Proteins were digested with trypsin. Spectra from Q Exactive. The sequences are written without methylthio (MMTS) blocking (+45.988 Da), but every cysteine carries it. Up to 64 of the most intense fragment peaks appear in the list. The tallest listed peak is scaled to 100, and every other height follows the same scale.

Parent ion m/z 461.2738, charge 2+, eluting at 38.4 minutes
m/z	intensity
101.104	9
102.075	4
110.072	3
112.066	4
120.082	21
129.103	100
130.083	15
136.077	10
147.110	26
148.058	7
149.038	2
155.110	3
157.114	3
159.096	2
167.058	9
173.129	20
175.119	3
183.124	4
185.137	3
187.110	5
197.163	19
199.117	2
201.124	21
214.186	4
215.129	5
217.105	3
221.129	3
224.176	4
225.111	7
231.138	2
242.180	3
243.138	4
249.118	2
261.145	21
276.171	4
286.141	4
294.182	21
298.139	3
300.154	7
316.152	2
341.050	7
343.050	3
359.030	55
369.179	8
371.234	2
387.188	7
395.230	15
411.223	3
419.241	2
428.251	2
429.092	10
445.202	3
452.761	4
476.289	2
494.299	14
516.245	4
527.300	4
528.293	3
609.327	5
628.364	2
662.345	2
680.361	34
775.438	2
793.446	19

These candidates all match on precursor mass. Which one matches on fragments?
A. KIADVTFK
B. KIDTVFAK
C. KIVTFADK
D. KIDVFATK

The peptide is KIADVTFK (A).

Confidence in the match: 99%
Peak identities: 147.110 y1; 294.182 y2; 395.230 y3; 494.299 y4; 609.327 y5; 680.361 y6; 793.446 y7; 428.251 b4; 628.364 b6; 775.438 b7; 129.103 y1-H2O; 276.171 y2-H2O; 476.289 y4-H2O; 662.345 y6-H2O; 224.176 b2-H2O; 411.223 b4-NH3; 452.761 prec-NH3++; 286.141 ADV internal; 298.139 DVT-H2O internal; 300.154 IAD internal; 316.152 DVT internal; 387.188 ADVT internal; 120.082 imm F